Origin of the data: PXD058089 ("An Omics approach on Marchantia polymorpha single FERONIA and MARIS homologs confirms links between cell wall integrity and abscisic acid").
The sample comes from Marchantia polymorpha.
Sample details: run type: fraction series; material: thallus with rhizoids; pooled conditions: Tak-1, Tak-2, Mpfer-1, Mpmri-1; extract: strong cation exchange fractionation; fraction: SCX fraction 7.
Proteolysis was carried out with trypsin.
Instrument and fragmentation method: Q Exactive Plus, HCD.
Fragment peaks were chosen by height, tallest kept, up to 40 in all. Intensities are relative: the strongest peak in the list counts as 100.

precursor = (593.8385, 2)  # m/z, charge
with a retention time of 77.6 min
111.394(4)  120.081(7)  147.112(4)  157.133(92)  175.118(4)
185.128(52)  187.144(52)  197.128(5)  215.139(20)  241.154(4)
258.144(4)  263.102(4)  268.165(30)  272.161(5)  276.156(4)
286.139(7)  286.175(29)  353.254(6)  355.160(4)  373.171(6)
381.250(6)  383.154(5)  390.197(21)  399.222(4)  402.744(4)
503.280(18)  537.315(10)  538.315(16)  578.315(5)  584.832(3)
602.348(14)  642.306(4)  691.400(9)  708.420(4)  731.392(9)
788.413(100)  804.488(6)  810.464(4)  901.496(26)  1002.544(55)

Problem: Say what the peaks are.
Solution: 147.11 y1 +K, 276.16 y2 +E, 390.20 y3 +N, 503.28 y4 +L, 602.35 y5 +V, 731.39 y6 +E, 788.41 y7 +G, 901.50 y8 +L, 1002.54 y9 +T, 185.13 b2 +AI, 286.18 b3 +T, 258.14 y2-H2O, 373.17 y3-NH3, 268.17 b3-H2O, 381.25 b4-H2O, 157.13 a2, 584.83 precursor-H2O^2, 187.14 internal-IT-CO, 197.13 internal-IT-H2O, 215.14 internal-IT, 272.16 internal-TLG, 286.14 internal-GEV, 399.22 internal-LGEV

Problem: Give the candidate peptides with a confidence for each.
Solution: AITLGEVLNEK (prob. 0.99)

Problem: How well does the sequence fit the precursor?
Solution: m/z (calc) = 593.8375; error = +1.6 ppm.